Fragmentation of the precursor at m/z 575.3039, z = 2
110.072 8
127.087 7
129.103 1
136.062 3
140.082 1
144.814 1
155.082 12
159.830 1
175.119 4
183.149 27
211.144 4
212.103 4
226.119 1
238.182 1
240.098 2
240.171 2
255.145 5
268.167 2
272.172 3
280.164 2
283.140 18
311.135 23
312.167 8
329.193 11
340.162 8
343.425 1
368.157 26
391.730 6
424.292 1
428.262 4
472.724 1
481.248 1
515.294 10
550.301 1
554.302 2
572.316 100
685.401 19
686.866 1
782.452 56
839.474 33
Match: [-17.0265]-QGAAGPIGSVGPR
Posterior probability: 99%
Modifications: cyclisation to pyroglutamate on the N-terminus
Chemical formula: C49H80N16O16
Calculated monoisotopic mass: 1148.5938 Da
Bond coverage: 10 of 12
From protein: Fibrillar collagen NC1 domain-containing protein (A0A913YIW6)
Precursor neutral mass: 1148.593 Da
Residues the ladder does not order: Q1-A3
What each peak is:
mz,ion
175.119,y1
272.172,y2
329.193,y3
428.262,y4
515.294,y5
572.316,y6
685.401,y7
782.452,y8
391.730,y8++
839.474,y9
240.098,b3
311.135,b4
368.157,b5
255.145,y2-NH3
312.167,y3-NH3
554.302,y6-H2O
212.103,a3
283.140,a4
340.162,a5
127.087,int GP-CO
155.082,int GP
183.149,int PI-CO
211.144,int PI
226.119,int AGP
268.167,int GPI

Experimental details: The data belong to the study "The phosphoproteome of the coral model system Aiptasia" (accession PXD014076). The origin of the sample is Exaiptasia diaphana. Phosphoproteomics of the sea anemone Aiptasia comparing aposymbiotic (symbiont-free) and symbiotic anemones. The sample: material: whole anemones; extract: TiO2 phosphopeptide enrichment after high pH fractionation. Protease for the digest: trypsin. The peak lists were processed by MaxQuant, which moves fragments of known charge to their 1+ m/z.